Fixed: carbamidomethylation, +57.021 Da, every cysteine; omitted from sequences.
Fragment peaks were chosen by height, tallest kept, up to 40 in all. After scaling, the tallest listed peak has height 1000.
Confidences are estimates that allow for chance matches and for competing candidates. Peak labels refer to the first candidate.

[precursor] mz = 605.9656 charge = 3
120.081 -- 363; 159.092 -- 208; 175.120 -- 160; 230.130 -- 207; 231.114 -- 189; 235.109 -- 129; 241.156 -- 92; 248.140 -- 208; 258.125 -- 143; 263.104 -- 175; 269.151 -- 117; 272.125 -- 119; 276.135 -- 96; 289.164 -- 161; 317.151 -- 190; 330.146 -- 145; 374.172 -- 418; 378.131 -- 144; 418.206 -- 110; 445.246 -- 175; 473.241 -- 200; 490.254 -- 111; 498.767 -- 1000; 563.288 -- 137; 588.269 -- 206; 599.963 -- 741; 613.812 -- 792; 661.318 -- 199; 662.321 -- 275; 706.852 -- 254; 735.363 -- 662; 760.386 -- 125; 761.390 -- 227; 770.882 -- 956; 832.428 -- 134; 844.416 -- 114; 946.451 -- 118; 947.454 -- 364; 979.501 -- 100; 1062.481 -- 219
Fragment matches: 120.081 imm F | 159.092 imm W | 175.120 y1 | 248.140 a2 | 258.125 b2-H2O | 276.135 b2 | 289.164 y2 | 330.146 b3-NH3 | 418.206 y3 | 490.254 y8-NH3++ | 498.767 y8++ | 563.288 y9++ | 599.963 parent-H2O+++ | 613.812 y10++ | 706.852 y11++ | 735.363 y12++ | 770.882 y13++ | 844.416 y14++ | 979.501 y8-NH3
Suggested sequence: QFAGWTEPPIRDENR (prob. 0.99)
Precursor error: +2.7 ppm; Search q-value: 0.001; From protein: Oxidoreductase protein (mocA, Q2K6N8); Protein positions: 236-250; Taxon: Rhizobium etli; Residues whose order the peaks leave open: P8-D12
Probably mixed in: FDDAVDELER (2+, m/z 604.78): 263.104 b2 | 378.131 b3 | 661.318 y5 | 760.386 y6 | 946.451 y8

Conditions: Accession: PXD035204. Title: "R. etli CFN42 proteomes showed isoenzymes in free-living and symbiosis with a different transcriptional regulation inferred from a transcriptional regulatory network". Organism: Rhizobium etli CFN 42. Recorded for this sample: strain: CFN42; material: bacteroids from root nodules; setting: symbiosis with Phaseolus vulgaris; time: 18 days post-inoculation. Proteins were digested with trypsin. Peptides were fragmented with HCD and the spectra were recorded on LTQ.